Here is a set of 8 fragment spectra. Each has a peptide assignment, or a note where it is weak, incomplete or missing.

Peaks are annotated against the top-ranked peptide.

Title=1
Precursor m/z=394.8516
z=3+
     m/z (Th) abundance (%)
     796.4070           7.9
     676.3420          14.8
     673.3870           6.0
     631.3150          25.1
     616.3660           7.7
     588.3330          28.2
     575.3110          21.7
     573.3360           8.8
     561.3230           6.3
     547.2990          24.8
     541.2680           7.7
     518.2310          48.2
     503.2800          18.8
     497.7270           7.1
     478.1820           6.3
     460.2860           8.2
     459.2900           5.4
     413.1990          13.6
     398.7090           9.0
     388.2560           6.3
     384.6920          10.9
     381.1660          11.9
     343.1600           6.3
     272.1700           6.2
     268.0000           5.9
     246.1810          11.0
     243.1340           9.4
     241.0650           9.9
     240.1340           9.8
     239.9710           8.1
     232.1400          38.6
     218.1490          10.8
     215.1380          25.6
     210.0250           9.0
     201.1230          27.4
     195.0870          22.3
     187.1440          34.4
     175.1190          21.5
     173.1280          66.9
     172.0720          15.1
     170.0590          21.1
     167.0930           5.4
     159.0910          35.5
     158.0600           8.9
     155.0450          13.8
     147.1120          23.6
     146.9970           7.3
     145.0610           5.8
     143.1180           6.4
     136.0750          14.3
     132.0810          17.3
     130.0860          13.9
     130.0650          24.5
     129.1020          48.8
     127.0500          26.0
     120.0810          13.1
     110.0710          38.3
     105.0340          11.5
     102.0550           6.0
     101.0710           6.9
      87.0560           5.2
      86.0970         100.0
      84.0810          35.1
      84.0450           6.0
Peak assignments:
  175.1190 y1
  232.1400 y2
  518.2310 y5
  631.3150 y6
  384.6920 y7++
  413.1990 y8++
  172.0720 b2
  497.7270 y9-NH3++
  155.0450 b2-NH3
  381.1660 internal WGH
  86.0970 imm(L/I)
  87.0560 imm(N)
  110.0710 imm(H)
  159.0910 imm(W)
Call: GNWGHIGNN(+0.98)GR (probable)
Elemental formula: C49H71N19O16
Precursor mass error: +0.3 ppm
Intensity explained: 34%
Neutral mass: 1181.533 Da

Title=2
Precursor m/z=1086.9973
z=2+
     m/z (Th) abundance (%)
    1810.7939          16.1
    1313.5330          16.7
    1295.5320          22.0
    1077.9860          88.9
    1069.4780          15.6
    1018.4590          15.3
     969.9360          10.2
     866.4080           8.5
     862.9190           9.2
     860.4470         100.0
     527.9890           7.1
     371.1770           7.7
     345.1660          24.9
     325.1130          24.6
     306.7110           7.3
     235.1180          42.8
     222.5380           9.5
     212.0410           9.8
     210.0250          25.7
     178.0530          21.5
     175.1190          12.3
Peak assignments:
  175.1190 y1
  860.4470 y7
  1810.7939 y16
  969.9360 y17++
  1018.4590 y18++
  235.1180 b2
  866.4080 b8
  1313.5330 b12
  345.1660 b3-H2O
  1295.5320 b12-H2O
  1077.9860 parent-H2O++
Call: HPQSTLSN(+0.98)SNMDPNLSHHR (favoured) / HPQSTLSNSN(+0.98)MDPNLSHHR (outside chance)
Neutral mass: 2171.980 Da

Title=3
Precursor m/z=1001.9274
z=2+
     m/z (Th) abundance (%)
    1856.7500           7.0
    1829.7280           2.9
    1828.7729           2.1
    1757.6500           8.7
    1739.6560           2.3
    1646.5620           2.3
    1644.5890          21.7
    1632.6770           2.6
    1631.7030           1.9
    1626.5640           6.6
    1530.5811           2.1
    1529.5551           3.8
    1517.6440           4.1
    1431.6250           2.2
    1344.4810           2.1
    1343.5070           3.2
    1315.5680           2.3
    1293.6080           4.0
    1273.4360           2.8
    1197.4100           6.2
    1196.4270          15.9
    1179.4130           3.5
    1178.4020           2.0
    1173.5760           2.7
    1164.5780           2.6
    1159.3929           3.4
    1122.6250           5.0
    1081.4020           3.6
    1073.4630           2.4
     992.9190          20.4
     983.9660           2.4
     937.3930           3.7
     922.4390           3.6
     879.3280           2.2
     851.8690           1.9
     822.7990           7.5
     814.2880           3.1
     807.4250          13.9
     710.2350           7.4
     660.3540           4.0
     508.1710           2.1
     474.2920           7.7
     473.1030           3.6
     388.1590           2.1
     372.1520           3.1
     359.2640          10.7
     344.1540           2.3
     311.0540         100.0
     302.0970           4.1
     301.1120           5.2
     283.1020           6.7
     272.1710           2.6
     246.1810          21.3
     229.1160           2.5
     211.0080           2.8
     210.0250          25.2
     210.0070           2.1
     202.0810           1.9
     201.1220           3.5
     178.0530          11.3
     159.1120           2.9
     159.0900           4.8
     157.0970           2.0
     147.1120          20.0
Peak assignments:
  147.1120 y1
  246.1810 y2
  359.2640 y3
  474.2920 y4
  660.3540 y6
  807.4250 y7
  922.4390 y8
  1164.5780 y10
  1293.6080 y11
  1517.6440 y13
  1631.7030 y14
  851.8690 y15++
  937.3930 y17++
  301.1120 b3
  372.1520 b4
  710.2350 b7
  1081.4020 b10
  1196.4270 b11
  1343.5070 b12
  1529.5551 b14
  1644.5890 b15
  1757.6500 b16
  1856.7500 b17
  283.1020 b3-H2O
  1178.4020 b11-H2O
  1179.4130 b11-NH3
  1626.5640 b15-H2O
  1739.6560 b16-H2O
  344.1540 a4
  992.9190 parent-H2O++
  201.1220 internal DI-CO
  202.0810 internal NS
  229.1160 internal DI
  302.0970 internal GED
Call: EGNANSDEIEDFGEDIVK with a sodium ion in place of a proton (+21.982 Da); the site is not settled (probable)
Neutral mass: 2001.840 Da

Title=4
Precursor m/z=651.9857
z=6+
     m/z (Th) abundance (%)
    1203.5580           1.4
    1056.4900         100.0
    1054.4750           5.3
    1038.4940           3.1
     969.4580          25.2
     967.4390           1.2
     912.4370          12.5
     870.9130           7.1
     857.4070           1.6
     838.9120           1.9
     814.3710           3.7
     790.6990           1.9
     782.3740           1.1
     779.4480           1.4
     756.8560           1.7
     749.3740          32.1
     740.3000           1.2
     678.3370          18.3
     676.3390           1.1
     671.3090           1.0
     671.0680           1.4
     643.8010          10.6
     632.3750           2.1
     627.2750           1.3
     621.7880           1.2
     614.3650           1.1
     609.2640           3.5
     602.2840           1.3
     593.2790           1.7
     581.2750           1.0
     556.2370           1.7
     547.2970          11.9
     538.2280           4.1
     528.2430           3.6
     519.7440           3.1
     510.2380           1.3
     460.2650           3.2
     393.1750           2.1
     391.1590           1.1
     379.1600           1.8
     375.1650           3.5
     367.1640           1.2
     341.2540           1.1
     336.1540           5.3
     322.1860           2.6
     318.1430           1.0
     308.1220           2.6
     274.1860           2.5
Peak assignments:
  547.2970 y4
  676.3390 y5
  341.2540 b3
  632.3750 b6
  779.4480 b7
  749.3740 b22+++
  1038.4940 y8-NH3
  519.7440 y8-NH3++
  614.3650 b6-H2O
Call: KLVFGSFSGDATQSLNGLHN(+0.98)GNLKYDSNQHEQLMR (outside chance) / KLVFGSFSGDATQSLN(+0.98)GLHNGNLKYDSNQHEQLMR (outside chance)
Neutral mass: 3905.871 Da

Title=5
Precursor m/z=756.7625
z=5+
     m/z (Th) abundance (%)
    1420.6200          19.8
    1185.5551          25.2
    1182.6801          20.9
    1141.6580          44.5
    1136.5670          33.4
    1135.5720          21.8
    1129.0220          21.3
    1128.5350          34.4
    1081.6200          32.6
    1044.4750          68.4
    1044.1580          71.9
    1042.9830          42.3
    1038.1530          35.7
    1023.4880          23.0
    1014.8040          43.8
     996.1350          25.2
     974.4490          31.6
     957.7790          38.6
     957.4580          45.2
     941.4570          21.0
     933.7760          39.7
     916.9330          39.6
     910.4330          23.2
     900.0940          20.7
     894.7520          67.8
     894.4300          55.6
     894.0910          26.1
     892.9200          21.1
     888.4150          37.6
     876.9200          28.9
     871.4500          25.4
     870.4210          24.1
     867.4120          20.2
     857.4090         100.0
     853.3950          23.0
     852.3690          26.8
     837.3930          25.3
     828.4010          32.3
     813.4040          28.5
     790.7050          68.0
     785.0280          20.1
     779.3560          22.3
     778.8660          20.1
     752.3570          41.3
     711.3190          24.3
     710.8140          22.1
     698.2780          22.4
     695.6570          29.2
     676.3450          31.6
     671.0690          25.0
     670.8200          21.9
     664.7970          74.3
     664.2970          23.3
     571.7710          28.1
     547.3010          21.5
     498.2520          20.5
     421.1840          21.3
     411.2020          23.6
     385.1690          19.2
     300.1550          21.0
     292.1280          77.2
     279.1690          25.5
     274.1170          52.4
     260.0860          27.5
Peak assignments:
  547.3010 y4
  676.3450 y5
  813.4040 y6
  941.4570 y7
  571.7710 y9++
  1420.6200 y11
  710.8140 y11++
  888.4150 y14++
  916.9330 y15++
  974.4490 y16++
  1042.9830 y17++
  695.6570 y17+++
  752.3570 y19+++
  910.4330 b9
  711.3190 y11++ isotope
Call: LVFGSFSGDATQSLNGLHN(+0.98)GNLKYDSNQHEQLMR isolated at M+1 (probable)
Elemental formula: C162H248N48O55S
Intensity explained: 21%
Neutral mass: 3778.776 Da (M+1 peak)

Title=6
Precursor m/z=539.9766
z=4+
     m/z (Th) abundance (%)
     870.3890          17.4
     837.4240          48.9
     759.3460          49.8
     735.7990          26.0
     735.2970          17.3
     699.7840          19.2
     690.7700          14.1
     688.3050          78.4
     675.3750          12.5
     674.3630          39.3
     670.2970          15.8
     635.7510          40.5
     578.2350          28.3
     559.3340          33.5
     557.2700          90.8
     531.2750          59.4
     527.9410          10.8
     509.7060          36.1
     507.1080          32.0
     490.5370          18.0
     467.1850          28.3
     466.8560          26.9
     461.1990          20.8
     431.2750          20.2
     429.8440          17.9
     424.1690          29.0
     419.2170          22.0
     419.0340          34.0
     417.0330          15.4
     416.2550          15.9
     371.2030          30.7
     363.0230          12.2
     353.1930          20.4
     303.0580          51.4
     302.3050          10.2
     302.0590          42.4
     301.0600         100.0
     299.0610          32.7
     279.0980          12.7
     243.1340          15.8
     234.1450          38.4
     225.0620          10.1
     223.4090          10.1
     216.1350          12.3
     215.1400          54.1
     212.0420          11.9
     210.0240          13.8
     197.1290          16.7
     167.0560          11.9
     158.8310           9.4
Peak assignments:
  234.1450 y2
  371.2030 y3
  557.2700 y5
  688.3050 y6
  759.3460 y7
  509.7060 b9++
  578.2350 b10++
  635.7510 b11++
  424.1690 b11+++
  699.7840 b12++
  466.8560 b12+++
  735.2970 b13++
  490.5370 b13+++
  216.1350 y2-H2O
  353.1930 y3-H2O
  670.2970 y6-H2O
  870.3890 y8-NH3
  690.7700 b12-H2O++
  735.7990 b13++ isotope
Call: DDDRGMGRN(+0.98)HDQAMGEHSK (favoured)
Neutral mass: 2155.877 Da

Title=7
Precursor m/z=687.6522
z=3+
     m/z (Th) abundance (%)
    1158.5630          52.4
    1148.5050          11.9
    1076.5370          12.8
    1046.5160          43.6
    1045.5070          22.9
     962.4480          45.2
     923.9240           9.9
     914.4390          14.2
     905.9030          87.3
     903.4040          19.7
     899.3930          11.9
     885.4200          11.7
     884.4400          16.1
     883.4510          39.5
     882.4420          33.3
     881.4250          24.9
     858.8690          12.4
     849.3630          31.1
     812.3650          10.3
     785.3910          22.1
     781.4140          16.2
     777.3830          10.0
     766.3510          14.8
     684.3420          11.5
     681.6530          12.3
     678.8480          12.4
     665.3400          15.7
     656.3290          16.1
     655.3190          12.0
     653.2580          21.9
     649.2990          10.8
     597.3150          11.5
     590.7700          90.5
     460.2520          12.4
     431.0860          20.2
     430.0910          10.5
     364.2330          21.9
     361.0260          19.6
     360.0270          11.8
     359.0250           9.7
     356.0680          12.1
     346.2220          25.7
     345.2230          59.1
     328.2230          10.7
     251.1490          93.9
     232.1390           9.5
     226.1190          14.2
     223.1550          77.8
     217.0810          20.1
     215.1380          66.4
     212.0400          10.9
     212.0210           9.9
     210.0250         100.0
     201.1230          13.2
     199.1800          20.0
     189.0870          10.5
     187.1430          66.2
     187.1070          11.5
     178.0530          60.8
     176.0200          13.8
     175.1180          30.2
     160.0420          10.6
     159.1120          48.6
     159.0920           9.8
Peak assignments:
  175.1180 y1
  232.1390 y2
  345.2230 y3
  460.2520 y4
  597.3150 y5
  684.3420 y6
  785.3910 y7
  914.4390 y8
  1158.5630 y10
  849.3630 y14++
  905.9030 y15++
  962.4480 y16++
  251.1490 b2
  364.2330 b3
  903.4040 b7
  858.8690 b14++
  346.2220 b3-H2O
  223.1550 a2
  681.6530 parent-H2O+++
Call: HLIC(+57.02)IEDPFETSHDLGR, carrying a sodium ion in place of a proton (+21.982 Da) at an undetermined site (probable)
Neutral mass: 2059.935 Da

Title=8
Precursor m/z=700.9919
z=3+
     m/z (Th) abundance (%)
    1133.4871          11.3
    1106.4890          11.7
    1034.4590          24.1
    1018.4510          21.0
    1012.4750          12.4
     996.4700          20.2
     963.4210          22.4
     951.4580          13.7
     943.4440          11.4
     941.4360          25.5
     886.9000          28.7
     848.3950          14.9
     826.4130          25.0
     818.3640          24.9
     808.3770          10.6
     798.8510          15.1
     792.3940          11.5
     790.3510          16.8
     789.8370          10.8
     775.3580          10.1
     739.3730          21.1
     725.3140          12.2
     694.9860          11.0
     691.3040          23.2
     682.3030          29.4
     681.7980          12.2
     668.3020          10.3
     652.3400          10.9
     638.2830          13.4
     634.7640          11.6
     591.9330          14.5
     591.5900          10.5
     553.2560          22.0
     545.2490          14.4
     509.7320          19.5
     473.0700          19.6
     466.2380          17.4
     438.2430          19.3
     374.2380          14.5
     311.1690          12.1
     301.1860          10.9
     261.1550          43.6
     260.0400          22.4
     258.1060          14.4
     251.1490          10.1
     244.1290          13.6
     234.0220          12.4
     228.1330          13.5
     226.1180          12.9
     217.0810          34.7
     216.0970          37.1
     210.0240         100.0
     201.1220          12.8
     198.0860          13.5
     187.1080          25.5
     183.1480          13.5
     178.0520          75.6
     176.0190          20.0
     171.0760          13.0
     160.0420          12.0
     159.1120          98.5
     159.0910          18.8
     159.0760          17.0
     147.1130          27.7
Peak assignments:
  147.1130 y1
  261.1550 y2
  374.2380 y3
  826.4130 y7
  941.4360 y8
  1012.4750 y9
  725.3140 y14++
  818.3640 y16++
  886.9000 y17++
  943.4440 y18++
  216.0970 b3
  466.2380 b5
  652.3400 b7
  739.3730 b8
  1018.4510 b11
  509.7320 b11++
  545.2490 b12++
  638.2830 b14++
  681.7980 b15++
  798.8510 b17++
  244.1290 y2-NH3
  198.0860 b3-H2O
  311.1690 b4-H2O
  792.3940 b9-H2O
  789.8370 b17-H2O++
  438.2430 a5
  694.9860 parent-H2O+++
  258.1060 internal AAD
Call: GASLHSVSAADAADSFSMLNK, carrying a sodium ion in place of a proton (+21.982 Da) at an undetermined site (probable)
Neutral mass: 2099.954 Da

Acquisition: organism=Arabidopsis thaliana. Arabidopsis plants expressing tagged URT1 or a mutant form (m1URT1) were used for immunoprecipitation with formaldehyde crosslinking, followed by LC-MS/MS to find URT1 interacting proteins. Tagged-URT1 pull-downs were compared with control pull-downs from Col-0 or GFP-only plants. Proteins were digested with trypsin.